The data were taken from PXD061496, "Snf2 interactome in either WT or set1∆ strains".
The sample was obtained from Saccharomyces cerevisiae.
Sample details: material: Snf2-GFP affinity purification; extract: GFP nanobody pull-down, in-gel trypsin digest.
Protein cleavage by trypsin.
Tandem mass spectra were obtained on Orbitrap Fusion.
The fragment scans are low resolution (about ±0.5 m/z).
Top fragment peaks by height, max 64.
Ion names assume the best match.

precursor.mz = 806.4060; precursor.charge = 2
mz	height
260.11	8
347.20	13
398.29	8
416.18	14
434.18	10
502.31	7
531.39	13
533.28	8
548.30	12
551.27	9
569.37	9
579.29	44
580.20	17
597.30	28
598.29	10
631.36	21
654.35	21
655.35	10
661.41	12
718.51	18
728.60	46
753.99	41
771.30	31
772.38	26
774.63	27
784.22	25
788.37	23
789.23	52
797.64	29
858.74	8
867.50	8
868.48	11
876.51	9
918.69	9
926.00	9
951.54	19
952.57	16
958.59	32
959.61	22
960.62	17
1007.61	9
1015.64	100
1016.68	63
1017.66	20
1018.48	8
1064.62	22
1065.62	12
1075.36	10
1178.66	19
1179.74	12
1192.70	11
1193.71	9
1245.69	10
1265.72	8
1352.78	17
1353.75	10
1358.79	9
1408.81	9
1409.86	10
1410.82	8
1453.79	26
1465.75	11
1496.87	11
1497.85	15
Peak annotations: 260.11 (y2), 531.39 (y4-NH3), 548.30 (y4), 661.41 (y5), 797.64 (prec-H2O++), 858.74 (y7-NH3), 951.54 (b9), 1064.62 (b10), 1065.62 (b10 iso1), 1192.70 (b11), 1193.71 (b11 iso1), 1352.78 (b12), 1353.75 (b12 iso1), 1465.75 (b13)
Best candidate: (cam)-SSGTSYPDVLKC(cam)LK 0.20 or SSGTSYPD(cam)VLKC(cam)LK 0.15
Observed mass: 1610.797 Da